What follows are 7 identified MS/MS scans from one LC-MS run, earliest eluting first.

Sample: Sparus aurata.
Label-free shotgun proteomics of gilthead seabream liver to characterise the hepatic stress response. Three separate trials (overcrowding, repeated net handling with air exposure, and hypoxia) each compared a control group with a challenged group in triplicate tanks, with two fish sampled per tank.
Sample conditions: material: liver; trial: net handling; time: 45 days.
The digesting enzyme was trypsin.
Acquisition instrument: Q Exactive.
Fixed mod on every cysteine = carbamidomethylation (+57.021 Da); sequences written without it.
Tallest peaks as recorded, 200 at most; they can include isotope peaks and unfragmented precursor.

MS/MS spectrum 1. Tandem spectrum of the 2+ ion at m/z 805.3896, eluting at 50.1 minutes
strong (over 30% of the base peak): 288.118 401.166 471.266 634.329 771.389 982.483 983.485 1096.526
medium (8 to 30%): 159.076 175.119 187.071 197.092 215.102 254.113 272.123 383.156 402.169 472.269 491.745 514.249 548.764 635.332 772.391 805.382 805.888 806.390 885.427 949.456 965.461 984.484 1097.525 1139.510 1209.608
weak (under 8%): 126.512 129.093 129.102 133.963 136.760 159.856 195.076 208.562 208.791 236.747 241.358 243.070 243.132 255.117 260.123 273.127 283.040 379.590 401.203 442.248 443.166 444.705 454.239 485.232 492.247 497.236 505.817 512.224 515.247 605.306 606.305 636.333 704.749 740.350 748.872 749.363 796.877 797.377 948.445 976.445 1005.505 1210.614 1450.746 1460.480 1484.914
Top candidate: [Acetyl]-ATGELNPNHYPAQR
Confidence: high
Other contenders: none
Molecular formula: C69H104N22O23; Precursor neutral mass: 1608.765 Da
Peaks accounted for:
y(1)	175.119
y(4)	471.266
y(5)	634.329
y(6)	771.389
y(7)	885.427
y(8)	982.483
y(8)^2+	491.745
y(9)	1096.526
y(9)^2+	548.764
y(10)	1209.608
y(10)^2+	605.306
b(2)	215.102
b(3)	272.123
b(4)	401.166
b(5)	514.249
b(9)	976.445
b(10)	1139.510
y(4)-17	454.239
y(8)-17	965.461
y(13)-17^2+	740.350
b(2)-18	197.092
b(3)-18	254.113
b(4)-18	383.156
a(9)	948.445
precursor-17^2+	796.877
precursor^2+	805.382
int(TG)	159.076
int(GE)	187.071
int(EL)	243.132
int(TGE)	288.118
int(TGEL)	401.203
int(PNHY)	512.224
b(3)-18 iso1	255.117
b(3) iso1	273.127
b(4) iso1	402.169
y(4) iso1	472.269
y(8)^2+ iso1	492.247
y(5) iso1	635.332
y(5) iso2	636.333
y(6) iso1	772.391
precursor-17^2+ iso1	797.377
precursor^2+ iso1	805.888
precursor^2+ iso2	806.390
a(9) iso1	949.456
y(8) iso1	983.485
y(8) iso2	984.484
y(9) iso1	1097.525
y(10) iso1	1210.614

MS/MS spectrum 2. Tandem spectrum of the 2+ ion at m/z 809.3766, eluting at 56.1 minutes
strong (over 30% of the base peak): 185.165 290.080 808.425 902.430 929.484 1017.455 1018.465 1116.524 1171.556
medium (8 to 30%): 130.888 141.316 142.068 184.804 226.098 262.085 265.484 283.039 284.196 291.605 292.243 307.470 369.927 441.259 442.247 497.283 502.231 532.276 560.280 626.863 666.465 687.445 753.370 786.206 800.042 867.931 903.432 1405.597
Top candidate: LVCEVDGGDLAQEGR
Confidence: fairly high
Other contenders: none
Molecular formula: C65H108N20O26S; Precursor neutral mass: 1616.739 Da
Peaks accounted for:
y(5)	560.280
y(9)	902.430
y(10)	1017.455
y(11)	1116.524
y(13)	1405.597
b(4)	502.231
a(2)	185.165
y(9) iso1	903.432
y(10) iso1	1018.465

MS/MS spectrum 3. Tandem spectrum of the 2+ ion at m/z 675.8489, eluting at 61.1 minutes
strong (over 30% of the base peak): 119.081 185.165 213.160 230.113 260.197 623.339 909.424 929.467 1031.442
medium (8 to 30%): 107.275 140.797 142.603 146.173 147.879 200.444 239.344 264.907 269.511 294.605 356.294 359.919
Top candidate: VITQNGDTFDIK
Confidence: fairly high
Other contenders: none
Molecular formula: C59H95N15O21; Precursor neutral mass: 1349.683 Da
Peaks accounted for:
y(2)	260.197
y(5)	623.339
y(8)	909.424
b(2)	213.160
a(2)	185.165

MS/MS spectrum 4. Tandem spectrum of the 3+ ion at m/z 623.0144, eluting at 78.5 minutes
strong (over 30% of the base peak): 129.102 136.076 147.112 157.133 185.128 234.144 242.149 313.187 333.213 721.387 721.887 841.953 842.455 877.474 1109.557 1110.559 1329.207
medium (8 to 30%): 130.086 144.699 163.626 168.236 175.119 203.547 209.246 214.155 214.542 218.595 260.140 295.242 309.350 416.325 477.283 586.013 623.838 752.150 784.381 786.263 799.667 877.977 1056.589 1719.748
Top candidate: LAGALAEEGRPLDQIVSK
Confidence: fairly high
Other contenders: none
Molecular formula: C81H139N23O27; Precursor neutral mass: 1866.021 Da
Peaks accounted for:
y(1)	147.112
y(2)	234.144
y(3)	333.213
y(13)^2+	721.387
y(16)^2+	841.953
y(17)^2+	877.474
b(2)	185.128
b(3)	242.149
b(4)	313.187
y(1)-18	129.102
y(1)-17	130.086
a(2)	157.133
a(3)	214.155
y(13)^2+ iso1	721.887
y(16)^2+ iso1	842.455
y(17)^2+ iso1	877.977

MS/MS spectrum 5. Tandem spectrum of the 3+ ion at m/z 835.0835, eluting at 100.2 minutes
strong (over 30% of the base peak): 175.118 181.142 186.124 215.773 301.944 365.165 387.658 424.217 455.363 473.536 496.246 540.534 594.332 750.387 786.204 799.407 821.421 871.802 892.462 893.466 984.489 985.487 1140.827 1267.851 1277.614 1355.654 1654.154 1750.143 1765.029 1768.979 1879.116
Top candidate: IRDWVEANLEEQQAASNQFVR
Confidence: fairly high
Other contenders: none
Molecular formula: C108H167N33O36; Precursor neutral mass: 2502.229 Da
Peaks accounted for:
y(1)	175.118
y(6)	750.387
y(7)	821.421
y(8)	892.462
y(11)	1277.614
b(6)	799.407
b(8)	984.489
b(11)	1355.654
y(8) iso1	893.466
b(8) iso1	985.487

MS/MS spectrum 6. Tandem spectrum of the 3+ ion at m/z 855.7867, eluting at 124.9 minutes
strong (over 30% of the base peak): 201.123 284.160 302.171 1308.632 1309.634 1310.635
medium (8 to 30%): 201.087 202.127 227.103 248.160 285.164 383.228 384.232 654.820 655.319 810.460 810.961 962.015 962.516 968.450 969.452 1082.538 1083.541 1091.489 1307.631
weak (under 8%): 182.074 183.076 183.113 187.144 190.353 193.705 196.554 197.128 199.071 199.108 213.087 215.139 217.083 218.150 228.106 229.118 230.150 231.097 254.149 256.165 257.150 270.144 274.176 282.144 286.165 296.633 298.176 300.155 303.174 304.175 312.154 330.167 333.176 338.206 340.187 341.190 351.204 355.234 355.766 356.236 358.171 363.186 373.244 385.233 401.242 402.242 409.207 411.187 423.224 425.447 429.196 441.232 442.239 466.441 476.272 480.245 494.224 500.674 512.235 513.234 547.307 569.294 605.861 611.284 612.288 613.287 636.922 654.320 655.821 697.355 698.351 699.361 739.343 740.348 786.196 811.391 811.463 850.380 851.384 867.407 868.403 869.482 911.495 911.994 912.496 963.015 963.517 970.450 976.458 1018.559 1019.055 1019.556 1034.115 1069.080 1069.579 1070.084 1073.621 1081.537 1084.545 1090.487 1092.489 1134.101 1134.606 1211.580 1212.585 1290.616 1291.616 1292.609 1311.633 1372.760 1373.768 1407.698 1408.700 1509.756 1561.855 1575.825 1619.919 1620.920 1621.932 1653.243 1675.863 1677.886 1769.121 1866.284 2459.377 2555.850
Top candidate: EAVETITSDPLYYRPVAIALDTK
Confidence: fairly high
Other contenders: none
Molecular formula: C116H185N27O38; Precursor neutral mass: 2564.338 Da
Peaks accounted for:
y(2)	248.160
y(3)	363.186
y(4)	476.272
y(5)	547.307
y(14)	1619.919
y(14)^2+	810.460
y(16)^2+	911.495
y(17)^2+	962.015
y(18)^2+	1018.559
y(19)^2+	1069.080
b(2)	201.087
b(3)	300.155
b(4)	429.196
y(2)-18	230.150
b(2)-18	183.076
b(3)-18	282.144
b(4)-18	411.187
b(5)-18	512.235
b(14)-17^2+	811.391
b(5)-18 iso1	513.234
y(14)^2+ iso1	810.961
y(14)^2+ iso2	811.463
y(16)^2+ iso1	911.994
y(16)^2+ iso2	912.496
y(17)^2+ iso1	962.516
y(17)^2+ iso2	963.015
y(17)^2+ iso3	963.517
y(18)^2+ iso1	1019.055
y(18)^2+ iso2	1019.556
y(19)^2+ iso1	1069.579
y(19)^2+ iso2	1070.084
y(14) iso1	1620.920
y(14) iso2	1621.932

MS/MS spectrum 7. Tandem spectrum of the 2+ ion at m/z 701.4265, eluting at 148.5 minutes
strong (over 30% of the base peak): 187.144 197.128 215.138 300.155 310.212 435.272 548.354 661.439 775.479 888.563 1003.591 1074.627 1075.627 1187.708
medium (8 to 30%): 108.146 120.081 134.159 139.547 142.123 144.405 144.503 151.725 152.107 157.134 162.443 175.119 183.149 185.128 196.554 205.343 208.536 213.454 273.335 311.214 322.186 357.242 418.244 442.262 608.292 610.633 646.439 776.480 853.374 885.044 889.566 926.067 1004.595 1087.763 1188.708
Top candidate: LTLADLNILLFR
Confidence: high
Other contenders: none
Molecular formula: C66H112N16O17; Precursor neutral mass: 1400.838 Da
Peaks accounted for:
y(1)	175.119
y(2)	322.186
y(3)	435.272
y(4)	548.354
y(5)	661.439
y(6)	775.479
y(7)	888.563
y(8)	1003.591
y(9)	1074.627
y(10)	1187.708
b(2)	215.138
y(3)-17	418.244
b(2)-18	197.128
b(3)-18	310.212
a(2)	187.144
int(LA-28)	157.134
int(LA)	185.128
int(LAD)	300.155
Imm-F	120.081
b(3)-18 iso1	311.214
y(6) iso1	776.480
y(7) iso1	889.566
y(8) iso1	1004.595
y(9) iso1	1075.627
y(10) iso1	1188.708